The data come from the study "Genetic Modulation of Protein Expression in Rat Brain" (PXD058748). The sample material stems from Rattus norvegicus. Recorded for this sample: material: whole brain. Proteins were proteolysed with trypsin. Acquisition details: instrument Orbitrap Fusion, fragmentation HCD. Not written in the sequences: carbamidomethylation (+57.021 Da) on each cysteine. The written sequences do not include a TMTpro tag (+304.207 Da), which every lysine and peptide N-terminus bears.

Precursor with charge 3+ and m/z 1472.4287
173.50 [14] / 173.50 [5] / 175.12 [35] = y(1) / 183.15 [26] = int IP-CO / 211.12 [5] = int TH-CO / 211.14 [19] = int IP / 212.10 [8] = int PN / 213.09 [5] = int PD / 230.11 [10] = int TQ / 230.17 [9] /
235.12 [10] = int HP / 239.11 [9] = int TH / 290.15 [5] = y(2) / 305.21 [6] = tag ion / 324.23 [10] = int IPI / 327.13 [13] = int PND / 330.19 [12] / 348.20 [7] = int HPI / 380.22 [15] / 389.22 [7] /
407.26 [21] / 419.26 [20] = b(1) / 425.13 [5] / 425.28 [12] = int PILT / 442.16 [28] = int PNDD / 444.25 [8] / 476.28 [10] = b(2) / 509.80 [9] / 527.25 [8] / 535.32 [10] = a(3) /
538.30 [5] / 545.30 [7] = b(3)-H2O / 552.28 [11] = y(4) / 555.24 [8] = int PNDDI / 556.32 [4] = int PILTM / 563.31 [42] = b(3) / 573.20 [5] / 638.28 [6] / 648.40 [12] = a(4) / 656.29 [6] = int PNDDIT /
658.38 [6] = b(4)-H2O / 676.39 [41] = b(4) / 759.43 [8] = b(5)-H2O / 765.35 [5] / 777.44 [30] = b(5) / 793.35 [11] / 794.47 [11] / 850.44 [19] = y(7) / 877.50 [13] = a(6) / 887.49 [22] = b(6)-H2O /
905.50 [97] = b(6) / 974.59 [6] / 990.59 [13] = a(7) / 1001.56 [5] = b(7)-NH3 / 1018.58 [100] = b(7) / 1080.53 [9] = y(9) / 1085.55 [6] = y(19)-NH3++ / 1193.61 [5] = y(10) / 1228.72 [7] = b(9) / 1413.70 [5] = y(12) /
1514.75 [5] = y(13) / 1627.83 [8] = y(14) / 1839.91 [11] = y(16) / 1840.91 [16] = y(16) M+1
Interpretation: NGSITQIPILTMPNDDITHPIPDLTGYITEGQIYVDR
Est. probability: 99%
PTMs: only the fixed ones
Formula: C190[13C]7H313N47[15N]2O63S
Calculated monoisotopic mass: 4414.2691 Da
Share of listed intensity explained: 82%
Bond coverage: 18 of 36
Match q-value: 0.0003
From protein: V-type proton ATPase subunit B, brain isoform (Atp6v1b2, P62815)
Location: 345-381